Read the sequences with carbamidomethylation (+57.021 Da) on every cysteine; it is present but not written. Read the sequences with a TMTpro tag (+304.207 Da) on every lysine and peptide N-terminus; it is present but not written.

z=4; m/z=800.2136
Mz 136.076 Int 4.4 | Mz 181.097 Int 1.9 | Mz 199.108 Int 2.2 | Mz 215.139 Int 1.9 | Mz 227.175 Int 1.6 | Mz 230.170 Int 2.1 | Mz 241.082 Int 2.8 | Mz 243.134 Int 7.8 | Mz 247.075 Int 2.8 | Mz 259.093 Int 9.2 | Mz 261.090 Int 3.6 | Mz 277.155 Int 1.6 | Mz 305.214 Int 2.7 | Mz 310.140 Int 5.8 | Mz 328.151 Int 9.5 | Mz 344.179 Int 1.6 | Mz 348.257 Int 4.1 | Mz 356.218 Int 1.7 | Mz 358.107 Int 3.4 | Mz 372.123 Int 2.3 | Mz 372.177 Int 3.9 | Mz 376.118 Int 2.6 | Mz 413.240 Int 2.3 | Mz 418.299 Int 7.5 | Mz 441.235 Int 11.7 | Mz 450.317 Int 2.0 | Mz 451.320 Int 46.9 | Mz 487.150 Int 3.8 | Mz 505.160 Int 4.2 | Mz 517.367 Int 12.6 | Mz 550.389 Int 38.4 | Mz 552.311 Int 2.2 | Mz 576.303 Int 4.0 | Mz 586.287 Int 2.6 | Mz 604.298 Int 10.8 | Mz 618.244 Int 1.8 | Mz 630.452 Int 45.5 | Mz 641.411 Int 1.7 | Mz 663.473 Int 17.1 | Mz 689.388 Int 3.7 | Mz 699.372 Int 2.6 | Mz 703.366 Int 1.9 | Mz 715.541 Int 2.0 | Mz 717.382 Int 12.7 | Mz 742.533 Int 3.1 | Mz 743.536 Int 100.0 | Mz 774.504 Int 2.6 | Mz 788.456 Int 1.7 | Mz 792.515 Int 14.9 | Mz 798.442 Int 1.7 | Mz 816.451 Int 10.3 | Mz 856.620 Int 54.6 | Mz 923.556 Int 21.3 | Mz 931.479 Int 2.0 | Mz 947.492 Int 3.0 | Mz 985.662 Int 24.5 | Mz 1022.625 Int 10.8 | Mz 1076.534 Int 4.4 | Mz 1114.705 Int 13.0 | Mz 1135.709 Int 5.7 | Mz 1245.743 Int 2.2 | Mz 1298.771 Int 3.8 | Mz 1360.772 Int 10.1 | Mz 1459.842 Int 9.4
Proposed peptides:
* IVLLIEEMDVPTELYLVMELVK - very strong
Formula: C136[13C]14H251N25[15N]4O41S2
Monoisotopic mass: 3196.8240 Da
Matched intensity: 90%
Backbone bonds with an ion: 18 of 21
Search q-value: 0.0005
Peptide ends: one end was not made by the enzyme
Assignments:
Mz 136.076 Int 4.4 (Y immonium) | Mz 181.097 Int 1.9 (internal PT-H2O) | Mz 199.108 Int 2.2 (internal PT) | Mz 215.139 Int 1.9 (internal IE-CO) | Mz 227.175 Int 1.6 (internal LL) | Mz 230.170 Int 2.1 (n/a) | Mz 241.082 Int 2.8 (internal EE-H2O) | Mz 243.134 Int 7.8 (internal IE) | Mz 247.075 Int 2.8 (internal MD) | Mz 259.093 Int 9.2 (internal EE) | Mz 261.090 Int 3.6 (internal EM) | Mz 277.155 Int 1.6 (internal LY) | Mz 305.214 Int 2.7 (tag ion) | Mz 310.140 Int 5.8 (internal PTE-H2O) | Mz 328.151 Int 9.5 (internal PTE) | Mz 344.179 Int 1.6 (internal TEL) | Mz 348.257 Int 4.1 (n/a) | Mz 356.218 Int 1.7 (internal LIE) | Mz 358.107 Int 3.4 (internal EMD-H2O) | Mz 372.123 Int 2.3 (n/a) | Mz 372.177 Int 3.9 (internal IEE) | Mz 376.118 Int 2.6 (internal EMD) | Mz 413.240 Int 2.3 (n/a) | Mz 418.299 Int 7.5 (b1) | Mz 441.235 Int 11.7 (internal PTEL) | Mz 450.317 Int 2.0 (n/a) | Mz 451.320 Int 46.9 (y1) | Mz 487.150 Int 3.8 (n/a) | Mz 505.160 Int 4.2 (internal EEMD) | Mz 517.367 Int 12.6 (b2) | Mz 550.389 Int 38.4 (y2) | Mz 552.311 Int 2.2 (n/a) | Mz 576.303 Int 4.0 (n/a) | Mz 586.287 Int 2.6 (n/a) | Mz 604.298 Int 10.8 (internal PTELY) | Mz 618.244 Int 1.8 (n/a) | Mz 630.452 Int 45.5 (b3) | Mz 641.411 Int 1.7 (n/a) | Mz 663.473 Int 17.1 (y3) | Mz 689.388 Int 3.7 (n/a) | Mz 699.372 Int 2.6 (n/a) | Mz 703.366 Int 1.9 (n/a) | Mz 715.541 Int 2.0 (a4) | Mz 717.382 Int 12.7 (internal PTELYL) | Mz 742.533 Int 3.1 (n/a) | Mz 743.536 Int 100.0 (b4) | Mz 774.504 Int 2.6 (y4-H2O) | Mz 788.456 Int 1.7 (n/a) | Mz 792.515 Int 14.9 (y4) | Mz 798.442 Int 1.7 (n/a) | Mz 816.451 Int 10.3 (n/a) | Mz 856.620 Int 54.6 (b5) | Mz 923.556 Int 21.3 (y5) | Mz 931.479 Int 2.0 (n/a) | Mz 947.492 Int 3.0 (n/a) | Mz 985.662 Int 24.5 (b6) | Mz 1022.625 Int 10.8 (y6) | Mz 1076.534 Int 4.4 (n/a) | Mz 1114.705 Int 13.0 (b7) | Mz 1135.709 Int 5.7 (y7) | Mz 1245.743 Int 2.2 (b8) | Mz 1298.771 Int 3.8 (y8) | Mz 1360.772 Int 10.1 (b9) | Mz 1459.842 Int 9.4 (b10)

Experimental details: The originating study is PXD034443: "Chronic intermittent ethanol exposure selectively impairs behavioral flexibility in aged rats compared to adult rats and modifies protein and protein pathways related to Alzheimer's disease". Biological source: Rattus norvegicus. Recorded for this sample: material: hippocampus; time: young adult (8 weeks old at start); tmt mix: ethanol gavage and water gavage rats; fraction: 11. Peptides were generated by digestion with trypsin. The mass spectrometer was Q Exactive HF.